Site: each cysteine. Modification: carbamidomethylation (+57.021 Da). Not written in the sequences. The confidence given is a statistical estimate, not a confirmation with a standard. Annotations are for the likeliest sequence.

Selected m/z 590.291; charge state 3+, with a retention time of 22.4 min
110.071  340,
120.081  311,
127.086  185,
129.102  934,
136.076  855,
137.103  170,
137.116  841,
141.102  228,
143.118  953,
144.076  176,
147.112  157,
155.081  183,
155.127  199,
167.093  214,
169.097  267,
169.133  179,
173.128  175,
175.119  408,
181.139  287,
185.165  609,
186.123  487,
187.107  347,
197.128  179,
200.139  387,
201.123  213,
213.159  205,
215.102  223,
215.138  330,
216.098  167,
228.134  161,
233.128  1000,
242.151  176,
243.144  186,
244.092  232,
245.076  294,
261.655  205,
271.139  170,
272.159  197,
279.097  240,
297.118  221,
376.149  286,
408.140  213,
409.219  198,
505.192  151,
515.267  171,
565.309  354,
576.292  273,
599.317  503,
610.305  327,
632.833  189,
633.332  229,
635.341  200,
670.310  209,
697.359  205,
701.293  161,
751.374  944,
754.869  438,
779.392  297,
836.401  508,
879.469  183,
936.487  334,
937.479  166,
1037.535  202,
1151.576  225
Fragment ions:
233.128,a2
751.374,y7
136.076,Y immonium
836.401,y15²⁺
754.869,y14²⁺
175.119,y1
565.309,y5
936.487,y9
376.149,b3
576.292,y11²⁺
244.092,int(GEG)
633.332,y12²⁺ 13C
1151.576,y11
408.140,int(YDE)
697.359,y13²⁺
1037.535,y10
409.219,y3
632.833,y12²⁺
243.144,int(GKG)
879.469,y8
228.134,int(GVA)
505.192,b4
Match: PYDELNTGKGEGVAYR (99%)
Mods: none; Theoretical neutral mass: 1767.8428 Da; Share of listed intensity explained: 38%; Source protein: Myoferlin (MYOF, Q9NZM1); Precursor neutral mass: 1767.851 Da; Residues whose order the peaks leave open: G10-E11, G12-V13, A14-Y15

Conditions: The sample was taken from Homo sapiens. Precursors were fragmented using HCD.